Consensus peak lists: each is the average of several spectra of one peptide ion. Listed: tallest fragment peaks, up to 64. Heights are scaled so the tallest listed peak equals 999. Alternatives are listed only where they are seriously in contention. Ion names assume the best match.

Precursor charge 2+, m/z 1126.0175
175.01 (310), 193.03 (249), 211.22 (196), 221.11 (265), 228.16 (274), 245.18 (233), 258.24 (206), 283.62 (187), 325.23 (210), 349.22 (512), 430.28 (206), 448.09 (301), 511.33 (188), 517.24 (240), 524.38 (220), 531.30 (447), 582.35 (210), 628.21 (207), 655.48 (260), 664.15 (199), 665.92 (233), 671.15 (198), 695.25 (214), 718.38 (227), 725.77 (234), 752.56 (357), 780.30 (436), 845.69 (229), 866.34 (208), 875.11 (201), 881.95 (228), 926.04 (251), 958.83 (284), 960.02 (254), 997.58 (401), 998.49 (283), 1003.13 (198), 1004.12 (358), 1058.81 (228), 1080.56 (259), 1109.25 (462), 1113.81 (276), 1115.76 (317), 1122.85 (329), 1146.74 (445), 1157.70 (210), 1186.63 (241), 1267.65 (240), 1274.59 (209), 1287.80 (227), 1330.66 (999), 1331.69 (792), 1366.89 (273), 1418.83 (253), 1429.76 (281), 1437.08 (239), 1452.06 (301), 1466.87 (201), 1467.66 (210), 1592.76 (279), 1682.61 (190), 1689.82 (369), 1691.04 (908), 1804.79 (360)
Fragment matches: 175.01 [y1], 193.03 [a2], 221.11 [b2], 349.22 [b3], 430.28 [b4-18], 448.09 [b4], 531.30 [y4], 665.92 [y11^2], 845.69 [y14^2], 866.34 [y7], 997.58 [y8], 998.49 [y8+i], 1330.66 [y11], 1331.69 [y11+i], 1429.76 [y12], 1592.76 [y13], 1689.82 [y14]
Best hit: GYQVNPYVGFEMGYDWLGR - 99%
Modifications: none
Monoisotopic mass: 2250.0204 Da
Intensity explained: 33%
Backbone bonds with an ion: 11 of 18
Protein: Outer membrane protein A (ompA, P0A910)
Order not shown by the fragments: G1-Y2, G9-E11, G13-D15, W16-G18

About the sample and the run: The sample derives from Escherichia coli. Frag. method: HCD. Low-resolution MS/MS; allow 0.5 m/z on fragment masses.